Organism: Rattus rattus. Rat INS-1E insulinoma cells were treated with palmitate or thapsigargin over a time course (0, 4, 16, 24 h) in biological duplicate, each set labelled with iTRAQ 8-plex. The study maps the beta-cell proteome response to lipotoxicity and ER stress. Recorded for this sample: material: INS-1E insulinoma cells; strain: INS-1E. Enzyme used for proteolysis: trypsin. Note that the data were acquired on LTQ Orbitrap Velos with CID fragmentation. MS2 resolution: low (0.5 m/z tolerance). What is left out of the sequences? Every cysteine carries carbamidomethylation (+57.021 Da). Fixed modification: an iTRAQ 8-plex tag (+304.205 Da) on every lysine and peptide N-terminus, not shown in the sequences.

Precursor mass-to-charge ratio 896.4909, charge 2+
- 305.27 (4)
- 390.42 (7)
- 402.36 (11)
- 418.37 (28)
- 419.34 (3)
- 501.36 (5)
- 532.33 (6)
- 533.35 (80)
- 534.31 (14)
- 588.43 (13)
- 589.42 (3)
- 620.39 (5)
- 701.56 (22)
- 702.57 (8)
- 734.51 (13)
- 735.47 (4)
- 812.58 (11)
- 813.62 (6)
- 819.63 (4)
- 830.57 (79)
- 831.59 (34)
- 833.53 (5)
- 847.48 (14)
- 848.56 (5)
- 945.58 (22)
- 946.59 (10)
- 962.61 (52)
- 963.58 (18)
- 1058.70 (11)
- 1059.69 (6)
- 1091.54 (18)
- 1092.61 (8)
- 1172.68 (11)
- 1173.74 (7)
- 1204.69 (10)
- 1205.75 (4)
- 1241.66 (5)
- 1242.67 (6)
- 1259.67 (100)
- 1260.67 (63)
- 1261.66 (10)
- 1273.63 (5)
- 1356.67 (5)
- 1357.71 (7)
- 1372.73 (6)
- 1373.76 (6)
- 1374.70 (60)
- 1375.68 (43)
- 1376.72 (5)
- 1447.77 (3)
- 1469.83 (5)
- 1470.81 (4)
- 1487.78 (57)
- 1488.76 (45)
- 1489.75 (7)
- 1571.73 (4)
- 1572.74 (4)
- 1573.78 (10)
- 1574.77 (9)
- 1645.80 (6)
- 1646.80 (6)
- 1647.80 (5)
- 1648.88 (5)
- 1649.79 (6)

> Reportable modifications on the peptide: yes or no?
Negative.

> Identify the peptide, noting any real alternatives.
IDSNLDELSVGLGR (firm, 99%)

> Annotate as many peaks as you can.
402.36 -> y4, 501.36 -> y5, 588.43 -> y6, 701.56 -> y7, 830.57 -> y8, 1058.70 -> y10, 1172.68 -> y11, 1259.67 -> y12, 1374.70 -> y13, 418.37 -> b1, 533.35 -> b2, 620.39 -> b3, 734.51 -> b4, 847.48 -> b5, 962.61 -> b6, 1091.54 -> b7, 1204.69 -> b8, 1447.77 -> b11, 812.58 -> y8-H2O, 1241.66 -> y12-H2O, 1242.67 -> y12-NH3, 1356.67 -> y13-H2O, 1357.71 -> y13-NH3, 1273.63 -> b9-H2O, 1372.73 -> b10-H2O, 390.42 -> a1, 819.63 -> a5, 945.58 -> y9 or b6-NH3, 419.34 -> b1 iso1, 534.31 -> b2 iso1, 589.42 -> y6 iso1, 702.57 -> y7 iso1, 735.47 -> b4 iso1, 813.62 -> y8-H2O iso1, 831.59 -> y8 iso1, 848.56 -> b5 iso1, 963.58 -> b6 iso1, 1059.69 -> y10 iso1, 1092.61 -> b7 iso1, 1173.74 -> y11 iso1, 1205.75 -> b8 iso1, 1260.67 -> y12 iso1, 1375.68 -> y13 iso1

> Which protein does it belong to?
Synaptosomal-associated protein 29 (Snap29, Q9Z2P6, Rattus norvegicus), residues 201 to 214.

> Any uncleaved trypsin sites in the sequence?
The peptide contains none.

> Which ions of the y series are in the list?
y4, y5, y6, y7, y8, y10, y11, y12 and y13.

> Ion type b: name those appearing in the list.
b1, b2, b3, b4, b5, b6, b7, b8 and b11.